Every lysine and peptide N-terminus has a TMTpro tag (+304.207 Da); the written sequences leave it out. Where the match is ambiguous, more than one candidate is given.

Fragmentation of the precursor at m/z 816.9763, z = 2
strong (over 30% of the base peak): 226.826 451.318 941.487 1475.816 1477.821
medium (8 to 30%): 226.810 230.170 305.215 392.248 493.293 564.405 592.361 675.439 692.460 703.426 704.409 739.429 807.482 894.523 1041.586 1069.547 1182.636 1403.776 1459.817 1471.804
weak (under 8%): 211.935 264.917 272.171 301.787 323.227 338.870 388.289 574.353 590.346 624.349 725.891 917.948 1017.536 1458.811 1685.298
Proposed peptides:
  STVFSDQLK, confident
Modifications: only the fixed ones; Calculated mass: 1631.9380 Da; Precursor mass error: +0.0 ppm; Cleavages seen: 8 of 8; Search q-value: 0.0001; From protein: Uncharacterized protein (Bd3154, Q6MIK1); Protein positions: 405-413; Protein's organism: Bdellovibrio bacteriovorus; Order taken from the database: none
Peak assignments:
- y1 +K, 451.318
- y2 +L, 564.405
- y3 +Q, 692.460
- y4 +D, 807.482
- y5 +S, 894.523
- y6 +F, 1041.586
- b1 +S, 392.248
- b2 +T, 493.293
- b3 +V, 592.361
- b4 +F, 739.429
- b6 +SD, 941.487
- b7 +Q, 1069.547
- b8 +L, 1182.636
- y3-17, 675.439
- b3-18, 574.353
- cleaved tag, 305.215

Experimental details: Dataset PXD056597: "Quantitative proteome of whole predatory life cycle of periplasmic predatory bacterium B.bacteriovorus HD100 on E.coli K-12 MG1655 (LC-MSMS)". This sample is of Bdellovibrio bacteriovorus HD100 origin. Cleavage enzyme: trypsin. The spectra were recorded on Orbitrap Fusion Lumos.